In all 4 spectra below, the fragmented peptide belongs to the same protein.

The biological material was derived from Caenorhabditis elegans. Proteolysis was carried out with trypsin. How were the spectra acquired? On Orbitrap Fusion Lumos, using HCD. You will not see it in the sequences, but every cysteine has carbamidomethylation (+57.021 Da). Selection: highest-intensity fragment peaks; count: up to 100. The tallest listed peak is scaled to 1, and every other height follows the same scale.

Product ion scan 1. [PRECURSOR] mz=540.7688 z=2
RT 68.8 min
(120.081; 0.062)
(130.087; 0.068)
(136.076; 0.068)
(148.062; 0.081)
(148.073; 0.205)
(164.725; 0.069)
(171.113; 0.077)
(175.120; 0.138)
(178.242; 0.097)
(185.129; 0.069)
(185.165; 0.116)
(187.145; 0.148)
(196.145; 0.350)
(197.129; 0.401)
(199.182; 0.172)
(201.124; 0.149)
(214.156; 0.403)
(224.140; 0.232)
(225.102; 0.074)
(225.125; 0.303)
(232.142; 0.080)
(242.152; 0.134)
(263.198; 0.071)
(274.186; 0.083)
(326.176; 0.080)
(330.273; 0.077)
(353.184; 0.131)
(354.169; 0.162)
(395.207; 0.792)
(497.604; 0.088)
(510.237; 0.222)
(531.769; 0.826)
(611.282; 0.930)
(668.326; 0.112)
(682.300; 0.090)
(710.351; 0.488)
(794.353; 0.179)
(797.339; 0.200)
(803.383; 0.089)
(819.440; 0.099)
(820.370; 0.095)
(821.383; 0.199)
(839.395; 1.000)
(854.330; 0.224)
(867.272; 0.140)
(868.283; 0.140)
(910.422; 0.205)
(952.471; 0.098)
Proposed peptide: QLEVTDYGR
Probability correct: 99%
Not ruled out: n/a
Interpreted peaks: imm. Y = 136.076; y1 = 175.120; internal-VT = 201.124; a2 = 214.156; b2-H2O = 224.140; b2-NH3 = 225.125; y2 = 232.142; b2 = 242.152; b3-H2O = 353.184; b3-NH3 = 354.169; y3 = 395.207; y4 = 510.237; precursor-H2O 2+ = 531.769; y5 = 611.282; b6-H2O = 668.326; y6 = 710.351; y7-H2O = 821.383; y7 = 839.395

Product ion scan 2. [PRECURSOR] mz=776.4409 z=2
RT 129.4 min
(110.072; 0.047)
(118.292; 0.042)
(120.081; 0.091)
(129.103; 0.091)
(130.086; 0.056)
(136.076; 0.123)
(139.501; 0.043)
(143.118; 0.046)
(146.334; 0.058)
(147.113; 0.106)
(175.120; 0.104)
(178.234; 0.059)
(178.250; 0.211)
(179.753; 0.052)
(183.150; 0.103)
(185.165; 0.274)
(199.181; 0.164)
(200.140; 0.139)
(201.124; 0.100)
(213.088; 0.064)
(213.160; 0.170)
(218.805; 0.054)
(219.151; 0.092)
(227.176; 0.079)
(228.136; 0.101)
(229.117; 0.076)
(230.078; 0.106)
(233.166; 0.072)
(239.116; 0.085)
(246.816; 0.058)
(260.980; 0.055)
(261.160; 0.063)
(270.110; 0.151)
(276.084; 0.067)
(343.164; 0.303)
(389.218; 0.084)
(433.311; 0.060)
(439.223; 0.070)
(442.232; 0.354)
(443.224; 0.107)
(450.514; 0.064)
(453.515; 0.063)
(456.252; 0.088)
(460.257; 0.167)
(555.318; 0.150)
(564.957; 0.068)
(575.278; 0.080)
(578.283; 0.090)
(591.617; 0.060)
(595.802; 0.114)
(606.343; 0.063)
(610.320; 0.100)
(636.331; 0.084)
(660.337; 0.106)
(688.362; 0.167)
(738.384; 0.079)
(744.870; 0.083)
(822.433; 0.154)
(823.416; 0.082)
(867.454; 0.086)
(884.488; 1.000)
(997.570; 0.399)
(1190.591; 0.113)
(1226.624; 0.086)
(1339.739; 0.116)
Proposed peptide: VINDILPVLDANQK
Probability correct: 99%
Not ruled out: n/a
Interpreted peaks: y1-H2O = 129.103; y1-NH3 = 130.086; y1 = 147.113; a2 = 185.165; internal-IL-CO = 199.181; internal-IN-CO = 200.140; b2 = 213.160; internal-IL = 227.176; internal-IN = 228.136; internal-ND = 230.078; internal-IND = 343.164; y3 = 389.218; b4 = 442.232; y4-NH3 = 443.224; y4 = 460.257; b5 = 555.318; y5 = 575.278; internal-PVLDAN = 610.320; y6 = 688.362; y8-NH3 = 867.454; y8 = 884.488; y9 = 997.570; y12 = 1339.739

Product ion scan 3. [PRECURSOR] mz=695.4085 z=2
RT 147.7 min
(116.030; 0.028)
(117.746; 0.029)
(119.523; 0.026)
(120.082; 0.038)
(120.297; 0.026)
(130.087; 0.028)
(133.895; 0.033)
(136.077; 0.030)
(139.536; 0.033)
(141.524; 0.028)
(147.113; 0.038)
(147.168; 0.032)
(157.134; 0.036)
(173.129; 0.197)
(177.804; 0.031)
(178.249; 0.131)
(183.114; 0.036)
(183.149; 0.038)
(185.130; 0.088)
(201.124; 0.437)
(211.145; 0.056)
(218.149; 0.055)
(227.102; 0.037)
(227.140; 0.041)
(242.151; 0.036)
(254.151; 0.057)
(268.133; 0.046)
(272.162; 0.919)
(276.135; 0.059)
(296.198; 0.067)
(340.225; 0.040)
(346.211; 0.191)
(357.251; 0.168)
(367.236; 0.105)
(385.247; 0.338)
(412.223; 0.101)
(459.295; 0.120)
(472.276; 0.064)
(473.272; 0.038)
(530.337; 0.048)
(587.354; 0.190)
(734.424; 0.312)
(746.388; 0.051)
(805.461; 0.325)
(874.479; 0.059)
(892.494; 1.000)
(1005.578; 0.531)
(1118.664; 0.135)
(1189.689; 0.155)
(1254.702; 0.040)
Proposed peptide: SLALISAFGALGAAK
Probability correct: 99%
Not ruled out: n/a
Interpreted peaks: imm. F = 120.082; y1-NH3 = 130.087; y1 = 147.113; internal-LA-CO = 157.134; a2 = 173.129; b2-H2O = 183.114; internal-LA = 185.130; b2 = 201.124; y2 = 218.149; internal-GAL = 242.151; b3-H2O = 254.151; b3 = 272.162; internal-AFG = 276.135; y4 = 346.211; a4 = 357.251; b4-H2O = 367.236; b4 = 385.247; y5 = 459.295; y6 = 530.337; y7 = 587.354; y8 = 734.424; y9 = 805.461; y10-H2O = 874.479; y10 = 892.494; y11 = 1005.578; y12 = 1118.664

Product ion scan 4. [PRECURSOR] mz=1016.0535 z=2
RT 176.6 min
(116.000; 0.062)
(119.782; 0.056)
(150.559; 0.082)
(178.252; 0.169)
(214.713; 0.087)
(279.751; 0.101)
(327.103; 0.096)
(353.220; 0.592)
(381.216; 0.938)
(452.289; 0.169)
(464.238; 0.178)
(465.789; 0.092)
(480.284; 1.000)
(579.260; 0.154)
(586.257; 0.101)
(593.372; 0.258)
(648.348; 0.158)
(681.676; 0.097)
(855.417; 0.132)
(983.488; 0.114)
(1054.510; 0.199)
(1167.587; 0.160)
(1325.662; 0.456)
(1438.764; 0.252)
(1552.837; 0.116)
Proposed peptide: [-17.0265]-QGLVVLLGTLAQYIDSTEK
Probability correct: 99%
Not ruled out: n/a
Interpreted peaks: a4 = 353.220; b4 = 381.216; a5 = 452.289; y4 = 464.238; b5 = 480.284; y5 = 579.260; b6 = 593.372; y7 = 855.417; y8 = 983.488; y9 = 1054.510; y10 = 1167.587; y12 = 1325.662; y13 = 1438.764

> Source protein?
TOG domain-containing protein (gcn-1, B3CJ34).